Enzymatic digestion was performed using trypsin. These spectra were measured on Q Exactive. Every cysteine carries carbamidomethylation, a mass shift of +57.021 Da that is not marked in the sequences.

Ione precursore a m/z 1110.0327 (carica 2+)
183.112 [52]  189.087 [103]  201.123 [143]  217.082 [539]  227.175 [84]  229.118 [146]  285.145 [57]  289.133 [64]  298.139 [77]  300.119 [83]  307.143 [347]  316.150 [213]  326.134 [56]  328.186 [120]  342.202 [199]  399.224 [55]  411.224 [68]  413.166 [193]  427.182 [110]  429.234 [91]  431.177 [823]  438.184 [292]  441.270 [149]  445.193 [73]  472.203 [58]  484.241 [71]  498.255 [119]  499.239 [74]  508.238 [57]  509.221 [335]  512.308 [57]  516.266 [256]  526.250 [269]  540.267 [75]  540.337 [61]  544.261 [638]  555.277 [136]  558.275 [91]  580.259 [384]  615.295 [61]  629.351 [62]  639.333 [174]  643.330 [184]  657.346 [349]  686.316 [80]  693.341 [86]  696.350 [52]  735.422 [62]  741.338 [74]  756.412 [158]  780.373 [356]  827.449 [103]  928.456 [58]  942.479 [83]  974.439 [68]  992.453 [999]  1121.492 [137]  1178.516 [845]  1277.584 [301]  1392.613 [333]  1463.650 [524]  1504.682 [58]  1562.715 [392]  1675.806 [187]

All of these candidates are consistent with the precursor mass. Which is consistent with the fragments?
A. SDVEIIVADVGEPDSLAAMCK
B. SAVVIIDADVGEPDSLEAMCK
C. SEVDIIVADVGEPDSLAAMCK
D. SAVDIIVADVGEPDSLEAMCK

C = SEVDIIVADVGEPDSLAAMCK. Looking at matched b and y ions, we get 20 for A, 3 for B, 22 for C and 3 for D.

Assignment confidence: very strong, 99%
Fragment ions: int(SL-H2O) (183.112), a2 (189.087), int(SL) (201.123), b2 (217.082), int(II) (227.175), int(EV) (229.118), y2-H2O (289.133), b3-H2O (298.139), int(PDS) (300.119), y2 (307.143), b3 (316.150), int(VDI) (328.186), int(DII) (342.202), int(IVAD) (399.224), b4-H2O (413.166), b4 (431.177), y3 (438.184), int(VDII) (441.270), int(PDSLA) (484.241), y4 (509.221), a5 (516.266), b5-H2O (526.250), b5 (544.261), int(PDSLAA) (555.277), y5 (580.259), a6 (629.351), b6-H2O (639.333), b6 (657.346), y6 (693.341), b7 (756.412), y7 (780.373), b8 (827.449), b9 (942.479), y9-H2O (974.439), y9 (992.453), y10 (1121.492), y11 (1178.516), y12 (1277.584), y13 (1392.613), y14 (1463.650), y15 (1562.715), y16 (1675.806)